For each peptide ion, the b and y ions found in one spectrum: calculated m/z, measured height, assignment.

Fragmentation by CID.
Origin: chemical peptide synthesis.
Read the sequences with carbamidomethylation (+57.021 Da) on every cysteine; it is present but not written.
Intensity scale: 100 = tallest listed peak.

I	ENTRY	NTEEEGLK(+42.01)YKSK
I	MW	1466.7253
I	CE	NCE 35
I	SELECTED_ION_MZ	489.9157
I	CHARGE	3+
ProductMz  abundance  ion
216.098  10  b2
234.145  2  y2
263.155  2  y4^2
345.140  1  b3
348.208  7  y5^2
362.240  2  y3
404.750  5  y6^2
433.261  18  y7^2
472.222  13  b8^2
474.183  1  b4
497.782  10  y8^2
525.303  11  y4
553.754  8  b9^2
562.303  33  y9^2
617.801  6  b10^2
626.825  100  y10^2
660.247  2  b6
661.317  3  b11^2
677.348  10  y11^2
695.409  8  y5
773.331  2  b7
808.493  1  y6

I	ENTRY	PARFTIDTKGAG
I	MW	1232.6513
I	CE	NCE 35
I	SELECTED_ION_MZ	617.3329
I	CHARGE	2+
ProductMz  abundance  ion
325.198  4  b3
332.193  5  y4
401.216  4  b7^2
433.241  42  y5
451.740  2  b8^2
455.237  2  y9^2
472.267  3  b4
515.788  36  b9^2
533.288  2  y10^2
544.298  35  b10^2
548.267  7  y6
568.807  2  y11^2
573.314  12  b5
579.817  90  b11^2
661.352  2  y7
686.398  18  b6
762.399  1  y8
801.425  100  b7
902.473  35  b8
909.468  2  y9
1030.568  8  b9

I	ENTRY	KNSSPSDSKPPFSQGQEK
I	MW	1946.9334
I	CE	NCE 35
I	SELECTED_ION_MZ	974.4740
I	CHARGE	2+
ProductMz  abundance  ion
417.209  1  b4
461.235  5  y4
466.228  1  b9^2
589.294  3  y5
616.817  2  y11^2
676.326  7  y6
680.331  2  b13^2
716.321  51  b7
717.847  17  y13^2
766.373  5  y14^2
803.353  8  b8
809.889  6  y15^2
823.394  2  y7
836.900  2  b16^2
853.405  8  y16^2
901.421  22  b17^2
910.427  41  y17^2
920.447  7  y8
931.448  80  b9
1017.500  100  y9
1028.501  2  b10
1145.595  5  y10
1232.627  61  y11
1272.622  5  b12
1347.654  2  y12
1359.654  3  b13
1434.686  2  y13
1487.713  3  b14
1531.739  8  y14
1544.734  2  b15
1618.771  2  y15

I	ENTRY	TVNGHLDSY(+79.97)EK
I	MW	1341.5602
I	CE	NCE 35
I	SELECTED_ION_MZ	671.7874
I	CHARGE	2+
ProductMz  abundance  ion
201.123  3  b2
276.155  2  y2
315.166  1  b3
372.188  2  b4
486.197  22  y7^2
509.247  10  b5
514.708  7  y8^2
519.185  6  y3
571.729  92  y9^2
598.735  1  b10^2
606.217  34  y4
621.264  8  y10^2
622.331  100  b6
721.244  29  y5
737.358  19  b7
824.390  3  b8
834.328  32  y6
971.387  13  y7
1028.408  18  y8
1067.419  3  b9
1142.451  19  y9
1196.462  12  b10

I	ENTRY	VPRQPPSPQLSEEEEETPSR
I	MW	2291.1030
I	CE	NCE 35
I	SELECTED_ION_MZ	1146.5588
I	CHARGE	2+
ProductMz  abundance  ion
353.230  4  b3
359.204  4  y3
460.251  17  y4
481.288  9  b4
589.294  10  y5
718.337  15  y6
762.426  4  b7
765.850  2  y13^2
787.894  1  b14^2
847.379  12  y7
859.478  1  b8
906.418  18  y16^2
976.422  12  y8
987.537  4  b9
1048.498  100  y18^2
1097.025  5  y19^2
1100.621  4  b10
1105.464  3  y9
1187.653  1  b11
1192.496  5  y10
1305.580  4  y11
1316.696  13  b12
1445.738  12  b13
1530.692  9  y13
1574.781  13  b14
1617.724  3  y14
1703.823  9  b15
1714.777  4  y15
1811.829  21  y16
1832.866  14  b16
1933.914  3  b17
1939.888  4  y17